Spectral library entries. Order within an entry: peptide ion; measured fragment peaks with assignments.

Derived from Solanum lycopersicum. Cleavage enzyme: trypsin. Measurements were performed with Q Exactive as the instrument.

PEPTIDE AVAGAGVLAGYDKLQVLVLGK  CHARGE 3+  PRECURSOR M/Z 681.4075
(120.081 7)
(129.066 6) internal-AG
(129.102 21) y1-H2O
(136.076 8) Imm-Y
(143.118 100) a2
(147.112 16) y1
(159.091 8)
(171.112 60) b2
(175.119 4)
(186.124 4) y2-H2O
(204.135 23) y2
(213.160 5) internal-VL
(225.949 8)
(228.135 4) internal-QV
(242.150 5) b3
(257.124 5) internal-AGAG
(257.161 4)
(271.140 8)
(295.106 4)
(317.218 18) y3
(328.196 10)
(416.292 5) y4
(529.370 5) y5
(702.419 5) y13^2
(702.916 7) y13^2 13C
(758.958 8) y14^2
(759.460 23)
(901.035 9) y18^2
(937.050 23)
(988.549 5)
(1200.703 7)
(1332.785 8) y12
(1403.839 15) y13
Match confidence: very strong

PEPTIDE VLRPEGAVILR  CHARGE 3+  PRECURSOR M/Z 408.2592
(110.071 5)
(112.087 5) Imm-R-NH3
(120.081 23)
(129.103 22)
(130.086 15)
(143.118 18) internal-AV-CO
(147.113 33)
(156.113 5)
(157.109 5) y1-H2O
(158.092 14) y1-NH3
(171.113 15) internal-AV
(175.119 94) y1
(185.165 36) a2
(199.107 5) internal-PE-CO
(199.181 13) internal-IL-CO
(213.159 15) b2
(227.102 5) internal-PE
(227.175 5) internal-IL
(228.135 4) internal-GAV
(233.165 13)
(234.168 19)
(242.149 4)
(253.166 35)
(254.166 4)
(261.156 5)
(261.200 3)
(266.112 5)
(270.192 14) y2-H2O
(271.176 20) y2-NH3
(288.203 59) y2
(326.691 4) b6^2
(348.214 4)
(369.261 16) b3
(379.209 12)
(401.287 78) y3
(401.336 5)
(427.758 14) y8^2
(440.227 4) internal-RPEG
(460.289 16)
(468.294 4)
(496.287 6) internal-LRPE
(497.295 14) y9-NH3^2
(500.356 40) y4
(505.809 38) y9^2
(531.323 29)
(562.351 100) y10^2
(567.363 5) a5
(595.359 15) b5
(596.353 6)
(624.383 14) a6
(628.414 22) y6
(644.410 14)
(652.378 40) b6
(695.419 55) a7
(701.430 51)
(703.352 17)
(723.414 61) b7
(757.460 6) y7
(794.486 11) a8
(808.505 5)
(822.483 6) b8
(836.499 10) y8-H2O
(854.509 54) y8
(949.580 6)
Match confidence: very strong

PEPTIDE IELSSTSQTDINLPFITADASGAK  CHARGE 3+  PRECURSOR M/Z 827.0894
(110.071 2)
(120.081 7) Imm-F
(129.102 15) y1-H2O
(136.075 5)
(147.113 2) y1
(197.129 2)
(200.139 6) y2-H2O
(201.123 8) y2-NH3
(215.139 15) a2
(216.098 5) internal-SQ
(217.082 2) internal-TD
(217.134 22) internal-PF-CO
(228.134 7) internal-IN
(229.118 2) internal-DI
(243.134 35) b2
(245.129 23) internal-PF
(312.155 3) internal-ELS-H2O
(330.167 5) internal-ELS
(356.219 8) b3
(358.211 8) internal-LPF
(362.205 8) y4
(414.166 2)
(425.240 2) b4-H2O
(432.173 2) internal-SQTD
(433.242 11) y5
(459.260 2) internal-PFIT
(500.237 2)
(512.280 3)
(539.282 16) y11^2
(548.267 13) y6
(557.296 4)
(613.322 2) b6-H2O
(619.305 20) y7
(631.328 2) b6
(645.329 3)
(707.281 2)
(720.353 44) y8
(772.387 4)
(820.369 5)
(833.436 33) y9
(846.416 6) b8
(931.449 2)
(933.455 2)
(947.471 2) b9
(980.501 21) y10
(1004.581 4)
(1044.490 5) b10-H2O
(1047.503 6)
(1059.543 5) y11-H2O
(1062.493 16) b10
(1075.606 2)
(1077.557 100) y11
(1106.670 7)
(1139.566 2)
(1142.562 5)
(1157.576 3) b11-H2O
(1160.573 2)
(1175.582 4) b11
(1190.634 6) y12
(1191.657 3)
(1272.616 2)
(1289.610 6) b12
(1304.682 5) y13
(1402.711 5) b13
Match confidence: very strong

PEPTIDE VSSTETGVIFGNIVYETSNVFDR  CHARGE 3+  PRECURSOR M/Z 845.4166
(120.081 28) Imm-F
(129.102 4)
(136.076 29) Imm-Y
(147.102 6)
(175.119 30) y1
(183.149 23)
(187.108 7) b2
(200.140 6)
(211.145 6)
(225.615 4)
(235.143 4)
(268.130 5)
(293.114 8) internal-YE
(314.135 19)
(319.139 18) internal-FGN
(339.204 7)
(340.188 19)
(367.199 5)
(432.228 6) internal-IFGN
(437.215 17) y3
(453.271 9)
(554.764 5)
(577.326 5)
(627.383 23)
(634.314 5)
(644.288 7) b7-H2O
(650.325 6) y5
(653.892 5)
(654.387 7)
(662.299 5) b7
(725.350 6)
(737.360 23) y6
(743.355 5) b8-H2O
(755.440 28)
(761.373 14) b8
(838.408 52) y7
(854.510 20)
(856.451 6) b9-H2O
(874.454 9) b9
(967.448 40) y8
(967.571 8)
(967.616 8)
(1003.513 7) b10-H2O
(1044.498 5)
(1096.650 37)
(1097.638 21)
(1109.524 5)
(1130.508 100) y9
(1192.602 16) b12
(1193.586 8)
(1229.585 46) y10
(1305.693 8)
(1306.778 36)
Match confidence: very strong

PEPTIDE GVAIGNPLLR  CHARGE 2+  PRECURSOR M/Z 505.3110
(110.071 8)
(120.081 8)
(129.102 73) a2
(136.076 11)
(147.113 4)
(157.097 48) b2
(157.134 29) internal-AI-CO
(159.092 2)
(167.055 5)
(171.113 2) internal-VA
(175.119 13) y1
(183.113 10)
(185.129 8) internal-AI
(201.123 4)
(211.145 3) internal-PL
(212.103 3) internal-NP
(215.138 2)
(221.128 4)
(225.529 3)
(228.134 34) b3
(229.156 4)
(244.165 8)
(247.107 3)
(269.124 3) internal-GNP
(285.157 3) internal-IGN
(299.062 5)
(301.061 9)
(313.224 3)
(346.976 3)
(382.208 3) internal-IGNP
(418.996 8)
(481.314 4) y4-NH3
(498.339 25) y4
(595.361 3) y5-NH3
(612.382 13) y5
(669.404 100) y6
(782.487 31) y7
(853.524 46) y8
Match confidence: very strong